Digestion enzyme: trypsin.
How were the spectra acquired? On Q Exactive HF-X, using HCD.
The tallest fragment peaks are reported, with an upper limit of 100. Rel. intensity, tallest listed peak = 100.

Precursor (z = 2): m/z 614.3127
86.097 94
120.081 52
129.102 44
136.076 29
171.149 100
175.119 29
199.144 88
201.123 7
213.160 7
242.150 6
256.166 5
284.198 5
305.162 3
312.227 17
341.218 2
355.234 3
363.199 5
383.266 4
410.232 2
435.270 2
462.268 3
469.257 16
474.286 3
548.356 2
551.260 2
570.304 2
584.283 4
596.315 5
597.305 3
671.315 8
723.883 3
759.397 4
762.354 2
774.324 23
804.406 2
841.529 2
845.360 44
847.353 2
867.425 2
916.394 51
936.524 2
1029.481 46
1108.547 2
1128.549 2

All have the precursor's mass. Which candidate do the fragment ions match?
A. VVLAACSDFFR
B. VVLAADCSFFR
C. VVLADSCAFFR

Best fit: A
Looking at matched b and y ions, we get 12 for A, 10 for B and 9 for C.

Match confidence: firm
Peak assignments: 175.119 (y1), 469.257 (y3), 584.283 (y4), 671.315 (y5), 774.324 (y6), 845.360 (y7), 916.394 (y8), 1029.481 (y9), 1128.549 (y10), 199.144 (b2), 312.227 (b3), 383.266 (b4), 305.162 (y2-NH3), 171.149 (a2), 213.160 (internal VL), 256.166 (internal LAA), 284.198 (internal VLA), 355.234 (internal VLAA), 86.097 (immonium L/I), 120.081 (immonium F)